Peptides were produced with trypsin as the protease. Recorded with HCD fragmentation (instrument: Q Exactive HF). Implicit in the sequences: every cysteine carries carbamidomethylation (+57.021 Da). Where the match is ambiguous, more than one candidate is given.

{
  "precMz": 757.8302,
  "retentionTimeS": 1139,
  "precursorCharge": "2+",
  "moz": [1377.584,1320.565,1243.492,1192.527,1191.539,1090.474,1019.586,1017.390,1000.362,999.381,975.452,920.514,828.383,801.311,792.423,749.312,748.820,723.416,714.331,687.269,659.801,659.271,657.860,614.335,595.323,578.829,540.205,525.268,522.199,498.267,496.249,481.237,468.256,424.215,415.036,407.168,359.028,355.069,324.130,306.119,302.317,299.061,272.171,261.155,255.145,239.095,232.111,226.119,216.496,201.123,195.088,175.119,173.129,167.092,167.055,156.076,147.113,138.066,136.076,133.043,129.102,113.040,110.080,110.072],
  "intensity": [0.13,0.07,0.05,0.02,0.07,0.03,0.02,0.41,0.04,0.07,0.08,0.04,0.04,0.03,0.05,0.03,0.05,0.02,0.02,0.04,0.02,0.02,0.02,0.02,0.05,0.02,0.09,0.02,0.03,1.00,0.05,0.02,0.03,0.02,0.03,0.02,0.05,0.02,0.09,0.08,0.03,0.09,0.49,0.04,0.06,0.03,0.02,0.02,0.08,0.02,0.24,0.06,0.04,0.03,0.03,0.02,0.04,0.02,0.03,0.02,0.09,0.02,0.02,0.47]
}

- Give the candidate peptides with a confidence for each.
  HGETDFNTDPEPR
P(correct): 99%
Other candidates: none

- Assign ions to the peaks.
  175.119 = y1 | 272.171 = y2 | 498.267 = y4 | 828.383 = y7 | 975.452 = y8 | 1090.474 = y9 | 1320.565 = y11 | 1377.584 = y12 | 195.088 = b2 | 324.130 = b3 | 540.205 = b5 | 687.269 = b6 | 801.311 = b7 | 1017.390 = b9 | 1243.492 = b11 | 255.145 = y2-NH3 | 481.237 = y4-NH3 | 306.119 = b3-H2O | 407.168 = b4-H2O | 522.199 = b5-H2O | 999.381 = b9-H2O | 1000.362 = b9-NH3 | 167.092 = a2 | 748.820 = prec-H2O²⁺ | 749.312 = prec-NH3²⁺ | 110.072 = imm(H)

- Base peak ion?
  The peak at m/z 498.267 comes from y4, that is, the last 4 residues (PEPR), charge 1+.